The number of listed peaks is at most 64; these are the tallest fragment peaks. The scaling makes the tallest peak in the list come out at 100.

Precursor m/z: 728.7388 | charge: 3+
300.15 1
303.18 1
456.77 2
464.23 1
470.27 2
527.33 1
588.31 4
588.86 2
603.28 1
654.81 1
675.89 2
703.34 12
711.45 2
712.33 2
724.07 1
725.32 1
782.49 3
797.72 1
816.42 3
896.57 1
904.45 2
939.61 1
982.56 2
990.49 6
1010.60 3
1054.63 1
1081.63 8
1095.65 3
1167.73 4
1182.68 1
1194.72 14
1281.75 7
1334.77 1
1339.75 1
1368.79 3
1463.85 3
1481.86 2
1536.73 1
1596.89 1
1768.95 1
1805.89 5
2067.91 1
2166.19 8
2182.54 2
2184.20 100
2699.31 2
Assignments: 303.18: y3 +AGR, 588.31: y6 +GDL, 703.34: y7 +D, 816.42: y8 +L, 990.49: y10 +SS, 470.27: b4, 711.45: b6 +KL, 782.49: b7 +A, 1010.60: b9 +VE, 1081.63: b10 +A, 1194.72: b11 +L, 1281.75: b12 +S, 1368.79: b13 +S, 1481.86: b14 +L, 1596.89: b15 +D, 1768.95: b17 +GD, 588.86: b11-H2O^2, 675.89: b13-H2O^2, 1463.85: b14-H2O, 2184.20: precursor, 300.15: int. AVE
Proposed sequence: RAIEKLAVEALSSLDGDLAGR (0.99)
Calculated monoisotopic mass: 2183.1910 Da
Cleavages seen: 12 of 20
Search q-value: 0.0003
Source protein: Creatine kinase B-type (CKB, P12277)
Observed mass: 2183.195 Da
Residues the ladder does not order: R1-E4, K5-L6, V8-E9, G16-D17, A19-R21

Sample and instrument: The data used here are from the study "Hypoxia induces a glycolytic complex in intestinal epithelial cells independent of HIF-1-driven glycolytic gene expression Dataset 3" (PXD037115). Taxon: Homo sapiens. Sample conditions: strain: Caco-2; material: cells. Cleavage enzyme: trypsin. The experiment used Q Exactive as its mass spectrometer. Fragment peaks have been charge-reduced to 1+ wherever their charge could be determined.